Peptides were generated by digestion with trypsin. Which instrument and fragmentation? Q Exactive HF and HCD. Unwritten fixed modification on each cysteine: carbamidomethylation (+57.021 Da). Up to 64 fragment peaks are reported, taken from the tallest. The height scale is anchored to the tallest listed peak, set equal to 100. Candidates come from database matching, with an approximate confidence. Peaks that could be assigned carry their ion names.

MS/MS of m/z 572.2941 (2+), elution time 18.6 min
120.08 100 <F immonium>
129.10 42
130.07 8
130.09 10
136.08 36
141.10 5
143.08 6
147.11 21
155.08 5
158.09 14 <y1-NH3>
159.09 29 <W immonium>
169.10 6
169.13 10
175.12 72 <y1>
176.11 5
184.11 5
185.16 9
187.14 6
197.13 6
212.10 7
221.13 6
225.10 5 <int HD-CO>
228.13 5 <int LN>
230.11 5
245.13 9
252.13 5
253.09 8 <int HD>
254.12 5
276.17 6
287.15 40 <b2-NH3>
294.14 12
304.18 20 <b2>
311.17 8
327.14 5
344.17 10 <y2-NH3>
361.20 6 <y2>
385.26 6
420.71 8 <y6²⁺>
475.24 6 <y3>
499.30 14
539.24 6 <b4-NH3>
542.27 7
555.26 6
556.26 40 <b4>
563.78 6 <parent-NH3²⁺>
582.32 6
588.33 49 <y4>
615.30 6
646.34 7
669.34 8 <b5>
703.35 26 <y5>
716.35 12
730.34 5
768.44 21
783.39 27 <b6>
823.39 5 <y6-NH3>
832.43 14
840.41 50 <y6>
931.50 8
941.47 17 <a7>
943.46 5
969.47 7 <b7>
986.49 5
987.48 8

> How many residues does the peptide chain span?
8 residues in total.

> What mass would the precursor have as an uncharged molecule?
In daltons, 1142.574, from (m/z − 1.00728) × 2.

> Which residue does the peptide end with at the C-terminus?
Arginine [R].

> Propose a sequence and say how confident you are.
1) FRHDLNWR | 99%

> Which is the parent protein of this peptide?
Maltase-glucoamylase (MGAM, A0A8V0XE23), residues 230 to 237.

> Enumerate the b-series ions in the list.
b2, b4, b5, b6 and b7.